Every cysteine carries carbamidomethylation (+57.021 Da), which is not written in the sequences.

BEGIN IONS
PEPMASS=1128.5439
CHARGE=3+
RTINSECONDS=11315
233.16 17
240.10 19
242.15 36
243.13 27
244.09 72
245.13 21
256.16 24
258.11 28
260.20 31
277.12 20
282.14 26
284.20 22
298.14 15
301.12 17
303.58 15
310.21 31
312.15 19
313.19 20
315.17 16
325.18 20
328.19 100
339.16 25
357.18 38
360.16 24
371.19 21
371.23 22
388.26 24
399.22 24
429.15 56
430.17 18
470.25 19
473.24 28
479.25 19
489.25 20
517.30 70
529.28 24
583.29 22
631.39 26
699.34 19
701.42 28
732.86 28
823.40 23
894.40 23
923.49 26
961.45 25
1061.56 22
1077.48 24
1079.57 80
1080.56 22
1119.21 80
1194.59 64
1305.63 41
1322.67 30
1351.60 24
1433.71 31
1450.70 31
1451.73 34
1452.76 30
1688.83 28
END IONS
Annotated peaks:
m/z 260.20: y2
m/z 388.26: y3
m/z 517.30: y4
m/z 701.42: y6
m/z 1079.57: y10
m/z 1194.59: y11
m/z 1322.67: y12
m/z 1450.70: y13
m/z 315.17: b3
m/z 1351.60: b12
m/z 371.23: y3-NH3
m/z 1061.56: y10-H2O
m/z 1305.63: y12-NH3
m/z 1433.71: y13-NH3
m/z 298.14: b3-NH3
m/z 1077.48: b10-NH3
m/z 339.16: int VEQ-H2O
m/z 357.18: int VEQ
Putative peptide: INSCFSANTVEQIIENLQQDGSSFALEQLK (prob. 90%)
Intensity explained: 34%
Bond coverage: 10 of 29
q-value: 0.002
Species: Felis catus
Neutral mass: 3382.610 Da
Residues the ladder does not order: I1-S3, C4-Q12, I13-L17, G21-F24, A25-L26, L29-K30

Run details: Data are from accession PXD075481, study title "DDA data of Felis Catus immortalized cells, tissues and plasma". In terms of species, the sample is from Felis catus. The sample: material: brain tissue; health: healthy. Cleavage enzyme: trypsin. The measurements used Q Exactive HF as the mass spectrometer and HCD for fragmentation.